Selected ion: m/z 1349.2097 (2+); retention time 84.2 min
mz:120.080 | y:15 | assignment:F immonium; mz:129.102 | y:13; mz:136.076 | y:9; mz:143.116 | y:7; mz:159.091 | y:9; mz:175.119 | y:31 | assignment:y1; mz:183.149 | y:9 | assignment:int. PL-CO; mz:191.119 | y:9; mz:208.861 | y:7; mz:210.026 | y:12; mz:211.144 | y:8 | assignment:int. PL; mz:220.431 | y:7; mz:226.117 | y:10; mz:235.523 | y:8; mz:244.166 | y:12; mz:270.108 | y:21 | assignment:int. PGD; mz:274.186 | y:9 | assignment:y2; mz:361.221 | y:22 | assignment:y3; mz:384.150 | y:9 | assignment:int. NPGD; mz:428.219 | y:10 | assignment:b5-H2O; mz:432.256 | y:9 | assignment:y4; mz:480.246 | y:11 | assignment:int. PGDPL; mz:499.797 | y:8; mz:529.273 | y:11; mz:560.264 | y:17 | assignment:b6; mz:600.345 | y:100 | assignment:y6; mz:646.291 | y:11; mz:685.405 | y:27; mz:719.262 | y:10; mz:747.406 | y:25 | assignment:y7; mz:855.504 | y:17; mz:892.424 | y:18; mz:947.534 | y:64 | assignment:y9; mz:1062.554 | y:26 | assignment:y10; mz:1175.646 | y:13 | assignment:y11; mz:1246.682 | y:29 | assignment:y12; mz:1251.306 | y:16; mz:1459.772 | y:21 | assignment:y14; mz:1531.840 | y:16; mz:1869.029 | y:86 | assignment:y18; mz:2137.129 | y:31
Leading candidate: ATTTANPGDPLQANVAIDSLFPAASVR
Confidence: 99%
Modified residues: none
Precursor error: +10.3 ppm
Residues the ladder does not order: A1-N6, P7-D9, P10-A13, N14-V15, S19-L20, P22-A23

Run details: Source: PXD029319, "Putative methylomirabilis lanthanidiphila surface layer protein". The sample material stems from Candidatus Methylomirabilis lanthanidiphila. Experimental condition: material: enriched S-layer patches from bioreactor enrichment culture; medium: nitrite mineral medium with methane; extract: S-layer enrichment (SDS boiling, ultracentrifugation). Protease: trypsin. Instrument of acquisition: Q Exactive.